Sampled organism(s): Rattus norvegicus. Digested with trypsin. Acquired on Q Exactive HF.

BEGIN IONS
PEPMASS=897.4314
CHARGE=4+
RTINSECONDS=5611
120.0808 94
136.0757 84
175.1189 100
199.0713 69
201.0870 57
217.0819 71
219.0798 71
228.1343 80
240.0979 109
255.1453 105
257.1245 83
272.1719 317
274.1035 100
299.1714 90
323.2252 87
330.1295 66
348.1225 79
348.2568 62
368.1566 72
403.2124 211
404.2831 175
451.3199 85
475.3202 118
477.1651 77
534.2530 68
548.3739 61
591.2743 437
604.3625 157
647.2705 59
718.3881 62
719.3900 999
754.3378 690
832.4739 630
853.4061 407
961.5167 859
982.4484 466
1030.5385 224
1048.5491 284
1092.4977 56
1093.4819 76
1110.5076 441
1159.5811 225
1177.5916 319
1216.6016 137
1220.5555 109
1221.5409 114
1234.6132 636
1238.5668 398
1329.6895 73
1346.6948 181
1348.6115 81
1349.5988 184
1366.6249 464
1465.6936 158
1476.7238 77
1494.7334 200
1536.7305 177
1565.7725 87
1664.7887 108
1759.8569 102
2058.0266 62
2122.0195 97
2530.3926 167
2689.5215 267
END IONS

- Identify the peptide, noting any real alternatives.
  (+304.21)-VAEDLESEGLM(+15.99)AEEVQAVQQQEVYGMMPR
Conf.: 99%

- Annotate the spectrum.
  719.3900 (b4), 961.5167 (b6), 754.3378 (y6), 1234.6132 (b9), 832.4739 (b5), 982.4484 (y8), 1366.6249 (y11), 1110.5076 (y9), 591.2743 (y5), 853.4061 (y7), 1238.5668 (y10), 1177.5916 (b8), 272.1719 (y2), 1048.5491 (b7), 1159.5811 (b8-H2O), 1030.5385 (b7-H2O), 403.2124 (y3), 1494.7334 (b11), 1349.5988 (y11-NH3), 1536.7305 (y13), 404.2831 (b1), 1465.6936 (y12), 604.3625 (b3), 1216.6016 (b9-H2O), 475.3202 (b2), 1221.5409 (y10-NH3), 1220.5555 (y10-H2O), 1664.7887 (y14), 255.1453 (y2-NH3), 1759.8569 (b14-CH4SO), 175.1189 (y1), 274.1035 (int SEG), 2122.0195 (b17), 299.1714 (int VQA), 1565.7725 (b12), 136.0757 (imm. Y), 257.1245 (int QQ), 1348.6115 (y11-H2O), 228.1343 (int VQ), 348.1225 (int M(+15.99)AE), 1476.7238 (b11-H2O), 477.1651 (int M(+15.99)AEE), 1093.4819 (y9-NH3), 1329.6895 (b10-H2O), 219.0798 (int M(+15.99)A), 217.0819 (int ES), 199.0713 (int ES-H2O), 534.2530 (y4), 330.1295 (int AEE), 2058.0266 (b17-CH4SO), 201.0870 (int AE), 1092.4977 (y9-H2O)